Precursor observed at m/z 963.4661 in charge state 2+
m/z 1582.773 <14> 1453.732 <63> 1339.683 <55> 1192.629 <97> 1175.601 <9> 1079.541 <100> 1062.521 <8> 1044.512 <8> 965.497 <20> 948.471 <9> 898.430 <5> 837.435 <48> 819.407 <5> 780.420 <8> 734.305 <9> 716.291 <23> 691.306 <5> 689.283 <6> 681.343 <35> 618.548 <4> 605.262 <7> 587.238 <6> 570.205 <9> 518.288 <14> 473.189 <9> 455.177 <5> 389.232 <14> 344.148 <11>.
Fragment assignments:
y3: 389.232
y4: 518.288
y5: 681.343
y6: 780.420
y7: 837.435
y8: 965.497
y9: 1079.541
y10: 1192.629
y11: 1339.683
y12: 1453.732
y13: 1582.773
b3: 344.148
b4: 473.189
b5: 587.238
b6: 734.305
y8-NH3: 948.471
y9-NH3: 1062.521
y10-NH3: 1175.601
b4-H2O: 455.177
b5-NH3: 570.205
b6-H2O: 716.291
Assignment: EDVENFINQGVYEIEK
Probability: 99%
Modified residues: none
Elemental formula: C85H128N20O31
Calculated mass: 1924.9054 Da
Precursor error: +6.3 ppm
Share of listed intensity explained: 93%
Taxon: Arabidopsis thaliana
Observed mass: 1924.918 Da

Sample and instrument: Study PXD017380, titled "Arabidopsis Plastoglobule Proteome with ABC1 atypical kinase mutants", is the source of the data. Species of origin: Arabidopsis thaliana. Conditions of this sample: strain: Col-0; time: 2.5 weeks growth; medium: soil, 16 hour photoperiod. The protease here was trypsin. The instrument was Q Exactive.